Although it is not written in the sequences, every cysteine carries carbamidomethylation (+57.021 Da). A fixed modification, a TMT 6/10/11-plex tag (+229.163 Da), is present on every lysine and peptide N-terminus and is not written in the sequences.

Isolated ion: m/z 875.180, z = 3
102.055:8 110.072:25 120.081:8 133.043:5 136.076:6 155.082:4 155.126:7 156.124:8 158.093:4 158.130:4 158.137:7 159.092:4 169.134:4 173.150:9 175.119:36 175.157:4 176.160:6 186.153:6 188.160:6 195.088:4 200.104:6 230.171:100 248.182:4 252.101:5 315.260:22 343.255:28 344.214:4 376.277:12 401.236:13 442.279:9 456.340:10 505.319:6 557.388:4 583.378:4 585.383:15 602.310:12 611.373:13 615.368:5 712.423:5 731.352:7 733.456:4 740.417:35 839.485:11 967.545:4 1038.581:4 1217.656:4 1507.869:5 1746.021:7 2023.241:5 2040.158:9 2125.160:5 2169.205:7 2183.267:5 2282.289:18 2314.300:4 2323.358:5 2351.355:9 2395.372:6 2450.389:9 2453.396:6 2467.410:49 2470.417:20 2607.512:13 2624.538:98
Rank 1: ILEFFGLKKEECPAVR [99%]
Chemical formula: C113[13C]12H202N25[15N]3O30S; Explained intensity: 35%; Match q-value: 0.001; From protein: Protein disulfide-isomerase (P4HB, P07237); Protein's organism: Homo sapiens
Peak identities:
y1 175.119
y4 442.279
y5 602.310
y6 731.352
y8 1217.656
b1 343.255
b2 456.340
b3 585.383
y1-NH3 158.093
a1 315.260
a3 557.388
imm(E) 102.055
imm(F) 120.081
imm(C(cam)) 133.043
whole tag 230.171

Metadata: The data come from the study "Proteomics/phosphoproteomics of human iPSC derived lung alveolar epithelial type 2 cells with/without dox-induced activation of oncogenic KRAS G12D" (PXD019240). Sample source (organism): Homo sapiens. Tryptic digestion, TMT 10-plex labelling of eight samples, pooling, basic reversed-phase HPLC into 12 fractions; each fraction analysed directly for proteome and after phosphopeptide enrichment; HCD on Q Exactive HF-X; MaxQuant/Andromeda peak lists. Conditions of this sample: strain: iPSC line with NKX2-1 GFP and SFTPC tdTomato reporters; material: iPSC-derived alveolar epithelial type 2 cells; genotype: doxycycline-inducible KRAS G12D in AAVS1; extract: whole proteome; tmt mix: doxycycline vs vehicle. Enzyme used for proteolysis: trypsin. Mass spectrometer used: Q Exactive HF-X. These are deconvoluted peaks, so an ion of higher charge, the precursor included, can appear at its 1+ m/z.